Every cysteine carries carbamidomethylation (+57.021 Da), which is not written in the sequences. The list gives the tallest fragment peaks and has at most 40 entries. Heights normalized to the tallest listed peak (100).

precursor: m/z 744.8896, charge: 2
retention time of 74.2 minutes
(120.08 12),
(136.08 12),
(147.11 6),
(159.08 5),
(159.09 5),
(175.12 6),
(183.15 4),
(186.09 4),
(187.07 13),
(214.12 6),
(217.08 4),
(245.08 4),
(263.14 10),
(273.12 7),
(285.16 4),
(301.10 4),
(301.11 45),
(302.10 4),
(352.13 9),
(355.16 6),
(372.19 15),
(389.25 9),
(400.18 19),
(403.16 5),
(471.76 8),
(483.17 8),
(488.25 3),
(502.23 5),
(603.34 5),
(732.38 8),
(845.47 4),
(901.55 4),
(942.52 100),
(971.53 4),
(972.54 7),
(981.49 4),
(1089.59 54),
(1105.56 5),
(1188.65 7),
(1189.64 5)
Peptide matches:
1) DANVFPIEVDLTR [99%]
Precursor mass error: +1.8 ppm | Bonds covered: 9 of 12 | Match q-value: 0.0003 | From protein: PRKCA-binding protein (LOC116291221, A0A6P8HER7) | Protein positions: 351-363 | Precursor neutral mass: 1487.765 Da | Order not fixed by the main ion series: D1-A2, V9-D10, L11-T12
Ion assignments: 175.12 (y1+) | 389.25 (y3+) | 603.34 (y5+) | 732.38 (y6+) | 845.47 (y7+) | 942.52 (y8+) | 471.76 (y8++) | 1089.59 (y9+) | 1188.65 (y10+) | 187.07 (b2+) | 301.11 (b3+) | 400.18 (b4+) | 159.08 (a2+) | 273.12 (a3+) | 372.19 (a4+) | 186.09 (int(AN)) | 214.12 (int(NV)) | 285.16 (int(ANV)) | 120.08 (immonium F)

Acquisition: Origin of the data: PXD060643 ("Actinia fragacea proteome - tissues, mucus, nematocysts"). The sample material stems from Actinia fragacea. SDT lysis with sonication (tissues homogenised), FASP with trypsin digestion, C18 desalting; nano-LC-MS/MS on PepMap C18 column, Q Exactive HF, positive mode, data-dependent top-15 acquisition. Recorded for this sample: material: nematocysts; extract: SDT buffer protein extract, trypsin digest. The sample was digested using trypsin. Instrument for these spectra: Q Exactive HF.